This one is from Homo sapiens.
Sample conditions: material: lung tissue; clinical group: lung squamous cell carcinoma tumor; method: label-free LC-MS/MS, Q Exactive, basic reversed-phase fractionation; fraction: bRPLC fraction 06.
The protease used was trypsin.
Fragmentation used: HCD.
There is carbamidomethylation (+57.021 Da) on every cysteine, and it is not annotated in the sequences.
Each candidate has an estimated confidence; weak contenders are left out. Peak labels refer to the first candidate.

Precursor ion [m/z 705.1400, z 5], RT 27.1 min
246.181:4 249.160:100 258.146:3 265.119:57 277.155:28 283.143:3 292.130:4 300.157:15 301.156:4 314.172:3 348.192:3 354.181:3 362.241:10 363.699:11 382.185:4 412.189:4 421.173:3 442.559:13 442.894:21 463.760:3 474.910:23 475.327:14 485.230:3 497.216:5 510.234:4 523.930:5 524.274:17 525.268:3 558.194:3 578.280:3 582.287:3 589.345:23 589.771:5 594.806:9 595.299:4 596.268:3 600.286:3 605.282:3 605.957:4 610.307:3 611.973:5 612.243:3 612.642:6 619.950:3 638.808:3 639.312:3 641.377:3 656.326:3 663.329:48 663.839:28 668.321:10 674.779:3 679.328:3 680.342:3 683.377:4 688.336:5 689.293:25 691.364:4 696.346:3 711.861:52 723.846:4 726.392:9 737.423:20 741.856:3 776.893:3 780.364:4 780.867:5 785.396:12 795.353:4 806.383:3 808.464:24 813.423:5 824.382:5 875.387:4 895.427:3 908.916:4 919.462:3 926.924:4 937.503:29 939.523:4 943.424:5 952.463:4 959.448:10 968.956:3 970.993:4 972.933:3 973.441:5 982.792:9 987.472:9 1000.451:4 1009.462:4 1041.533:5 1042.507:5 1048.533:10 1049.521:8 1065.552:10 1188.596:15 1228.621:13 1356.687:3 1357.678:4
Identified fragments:
* 362.241 = y3
* 475.327 = y4
* 737.423 = y6
* 808.464 = y7
* 937.503 = y8
* 1065.552 = y9
* 1228.621 = y10
* 1356.687 = y12
* 1357.678 = y24^2
* 277.155 = b2
* 348.192 = b3
* 1048.533 = y9-17
* 524.274 = y9-18^2
* 249.160 = a2
* 292.130 = int(GAY)
* 300.157 = int(AEV)
* 314.172 = int(LAE)
* 421.173 = int(YQE)
Ranked matches:
* YLAEVACGDDRKQTIDNSQGAYQEAFDISKK at M+1 (90%)
Modified residues: only the fixed ones
Elemental formula: C150H234N42O54S
Calculated mass: 3519.6576 Da
Backbone bonds with an ion: 11 of 30
From protein: 14-3-3 protein theta (YWHAQ, P27348)
Residues: 128-158